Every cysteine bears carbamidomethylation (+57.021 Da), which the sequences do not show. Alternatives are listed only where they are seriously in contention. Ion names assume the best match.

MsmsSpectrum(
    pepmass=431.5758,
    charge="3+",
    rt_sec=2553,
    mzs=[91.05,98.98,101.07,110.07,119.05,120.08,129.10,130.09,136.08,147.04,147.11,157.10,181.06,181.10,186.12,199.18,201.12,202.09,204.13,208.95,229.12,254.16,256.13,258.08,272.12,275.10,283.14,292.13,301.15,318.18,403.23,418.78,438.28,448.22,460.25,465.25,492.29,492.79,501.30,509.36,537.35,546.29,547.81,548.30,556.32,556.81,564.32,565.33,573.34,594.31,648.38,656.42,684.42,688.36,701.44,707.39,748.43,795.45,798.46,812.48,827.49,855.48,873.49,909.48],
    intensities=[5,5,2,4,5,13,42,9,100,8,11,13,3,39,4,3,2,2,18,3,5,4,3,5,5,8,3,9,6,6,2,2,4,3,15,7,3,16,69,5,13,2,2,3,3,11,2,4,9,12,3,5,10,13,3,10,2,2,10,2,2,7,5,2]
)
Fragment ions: 101.07 [imm. Q], 120.08 [imm. F], 129.10 [y1-H2O], 130.09 [y1-NH3], 136.08 [imm. Y], 147.11 [y1], 186.12 [y2-H2O], 204.13 [y2], 254.16 [int PR], 275.10 [b2-NH3], 292.13 [b2], 301.15 [y3-NH3], 318.18 [y3], 438.28 [int PRIA], 448.22 [y4-NH3], 465.25 [y4], 492.79 [y9-NH3 2+], 501.30 [y9 2+], 537.35 [int PRIAV], 556.81 [y10-NH3 2+], 564.32 [y5], 565.33 [y10 2+], 684.42 [int PRIAVF], 748.43 [y7]
Best candidate: YQPRIAVFNGK [confident]
Intensity explained: 61%; Backbone bonds with an ion: 8 of 10; Protein: G/T mismatch-specific thymine DNA glycosylase (TDG, Q13569); Organism: Homo sapiens; Neutral mass: 1291.706 Da

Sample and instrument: Source organism: Homo sapiens. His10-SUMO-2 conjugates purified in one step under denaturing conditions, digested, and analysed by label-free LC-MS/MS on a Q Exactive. Experimental condition: strain: U2OS; treatment: hydroxyurea; time: 24 h; extract: His10-SUMO-2 conjugate purification (denaturing). The digest was prepared with trypsin. The data were collected using HCD fragmentation.